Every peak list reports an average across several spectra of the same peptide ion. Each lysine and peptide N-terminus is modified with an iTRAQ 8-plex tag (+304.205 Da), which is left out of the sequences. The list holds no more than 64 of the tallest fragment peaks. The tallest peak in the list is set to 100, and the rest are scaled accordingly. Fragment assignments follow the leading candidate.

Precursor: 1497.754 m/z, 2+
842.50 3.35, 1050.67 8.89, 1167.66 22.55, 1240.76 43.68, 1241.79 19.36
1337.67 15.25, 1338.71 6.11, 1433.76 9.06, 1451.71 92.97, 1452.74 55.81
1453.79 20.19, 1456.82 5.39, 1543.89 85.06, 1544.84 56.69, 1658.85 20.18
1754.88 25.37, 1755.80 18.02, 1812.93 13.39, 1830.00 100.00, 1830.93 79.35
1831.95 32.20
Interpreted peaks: 1240.76 -> y(7) | 1456.82 -> y(9) | 1543.89 -> y(10) | 1658.85 -> y(11) | 1830.00 -> y(13) | 1050.67 -> b(7) | 1451.71 -> b(11) | 1754.88 -> b(14) | 1337.67 -> y(8)-H2O | 1812.93 -> y(13)-NH3 | 1433.76 -> b(11)-H2O | 1241.79 -> y(7) iso1 | 1452.74 -> b(11) iso1 | 1544.84 -> y(10) iso1 | 1755.80 -> b(14) iso1 | 1830.93 -> y(13) iso1
Ranked matches:
  GLMSFPLDGNN[Deamidated]STDFIEDWVK (85%)
Formula: C121[13C]14H204N30[15N]2O42S; Calculated mass: 2993.4942 Da; Intensity explained: 88%; Bonds covered: 6 of 20; Order taken from the database: G1-L7, G9-N10, T13-D14, F15-K21

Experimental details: Biological source: Arabidopsis thaliana. The peptide ions were fragmented by CID. MS2 resolution: low (0.5 m/z tolerance).